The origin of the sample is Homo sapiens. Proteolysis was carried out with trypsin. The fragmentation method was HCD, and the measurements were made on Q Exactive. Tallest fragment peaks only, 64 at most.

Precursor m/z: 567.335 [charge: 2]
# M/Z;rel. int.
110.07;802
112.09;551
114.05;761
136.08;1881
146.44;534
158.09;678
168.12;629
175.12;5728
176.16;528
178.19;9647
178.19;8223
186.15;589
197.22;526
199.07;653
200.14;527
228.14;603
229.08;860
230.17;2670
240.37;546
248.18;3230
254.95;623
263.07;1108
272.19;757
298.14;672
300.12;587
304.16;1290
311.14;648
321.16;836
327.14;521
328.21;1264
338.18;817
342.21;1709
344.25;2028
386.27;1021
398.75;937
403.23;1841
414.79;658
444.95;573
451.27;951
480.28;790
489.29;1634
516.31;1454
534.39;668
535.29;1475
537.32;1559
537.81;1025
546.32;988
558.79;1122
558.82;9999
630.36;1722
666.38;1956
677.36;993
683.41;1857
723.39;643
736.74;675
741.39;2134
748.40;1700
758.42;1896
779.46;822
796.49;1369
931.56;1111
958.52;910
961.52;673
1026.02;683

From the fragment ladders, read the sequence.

The precursor at m/z 567.335 with charge 2+ has a neutral mass of 1132.655 Da.

y series, read from the C-terminus, beginning at water plus a proton (19.018):
y1 175.12: +156.10 = R
y2 338.18: +163.06 = Y
y3 451.27: +113.09 = L/I
y5 677.36: +226.09 = a mass that would fit E + P
y6 748.40: +71.04 = A
Remaining mass between the last y ion and MH+: 385.26 = R with the terminal +229.16

Reading the b ions from the N-terminus, with a proton (1.007) as the start:
b1 386.27: +385.26 = R with the terminal +229.16
b? 683.41: +297.14 = residues left unassigned
b? 796.49: +113.08 = L/I
(MH+ - H2O) less the final b ion: 319.16 = a mass that would fit R + Y

These singly charged ions give only part of the sequence: [+229.1629]-RA[gap 226.09]LYR. L = Leu or Ile.

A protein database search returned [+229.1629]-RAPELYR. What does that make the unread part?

226.09 Da is PE, whose residues add up to 226.095.
Calculated mass 1132.656 Da; observed 1132.655 Da.

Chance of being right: 95%
Ion assignments:
m/z 175.12: y1
m/z 338.18: y2
m/z 451.27: y3
m/z 677.36: y5
m/z 748.40: y6
m/z 386.27: b1
m/z 683.41: b4
m/z 342.21: b4 2+
m/z 796.49: b5
m/z 398.75: b5 2+
m/z 480.28: b6 2+
m/z 158.09: y1-NH3
m/z 321.16: y2-NH3
m/z 666.38: b4-NH3
m/z 779.46: b5-NH3
m/z 558.82: p-NH3 2+
m/z 298.14: int APE
m/z 112.09: Imm-R-NH3
m/z 136.08: Imm-Y
m/z 230.17: tag ion